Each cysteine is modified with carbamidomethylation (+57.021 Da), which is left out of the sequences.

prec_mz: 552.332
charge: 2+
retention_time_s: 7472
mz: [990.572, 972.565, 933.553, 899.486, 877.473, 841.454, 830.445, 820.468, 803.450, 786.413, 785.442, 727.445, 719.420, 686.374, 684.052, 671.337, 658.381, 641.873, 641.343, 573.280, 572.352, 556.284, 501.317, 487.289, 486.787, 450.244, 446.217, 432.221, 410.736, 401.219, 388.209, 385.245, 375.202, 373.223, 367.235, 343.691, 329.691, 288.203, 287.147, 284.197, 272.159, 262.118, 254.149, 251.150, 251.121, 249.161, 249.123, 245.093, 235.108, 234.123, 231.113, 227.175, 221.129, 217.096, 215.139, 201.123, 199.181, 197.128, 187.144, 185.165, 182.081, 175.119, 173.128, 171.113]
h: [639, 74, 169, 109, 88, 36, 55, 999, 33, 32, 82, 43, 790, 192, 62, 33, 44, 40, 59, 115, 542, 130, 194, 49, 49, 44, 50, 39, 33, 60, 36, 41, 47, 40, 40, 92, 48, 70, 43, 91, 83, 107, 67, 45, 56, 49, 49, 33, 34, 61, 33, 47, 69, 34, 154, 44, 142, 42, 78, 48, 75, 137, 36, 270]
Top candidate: IGLTFANVLR
How sure: confident
Close rivals: none
Calculated mass: 1102.6499 Da
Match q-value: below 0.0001
Species: Aquifex aeolicus
Observed mass: 1102.649 Da
Stretches of unproven order: N7-V8
Fragment assignments:
175.119 y1+
288.203 y2+
501.317 y4+
572.352 y5+
719.420 y6+
820.468 y7+
410.736 y7++
933.553 y8+
990.572 y9+
171.113 b2+
284.197 b3+
385.245 b4+
972.565 y9-H2O+
486.787 y9-H2O++
367.235 b4-H2O+
187.144 internal LT-CO
197.128 internal LT-H2O
215.139 internal LT
221.129 internal TF-CO
231.113 internal TF-H2O
249.123 internal TF
254.149 internal GLT-H2O
272.159 internal GLT
432.221 internal FANV
487.289 y9-H2O++ 13C

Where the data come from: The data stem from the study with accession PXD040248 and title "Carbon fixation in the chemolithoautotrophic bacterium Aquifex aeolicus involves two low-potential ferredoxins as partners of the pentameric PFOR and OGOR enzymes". Sample origin: Aquifex aeolicus. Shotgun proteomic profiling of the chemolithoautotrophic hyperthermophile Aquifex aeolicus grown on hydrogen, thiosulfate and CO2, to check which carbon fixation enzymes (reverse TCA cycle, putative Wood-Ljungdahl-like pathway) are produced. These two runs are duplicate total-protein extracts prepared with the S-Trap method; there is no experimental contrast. Sample details: strain: VF5; material: cells; medium: SME mineral medium with H2/CO2 and thiosulfate; time: late exponential phase; extract: soluble fraction. enzyme=trypsin. The instrument was Q Exactive, and the fragmentation method was HCD.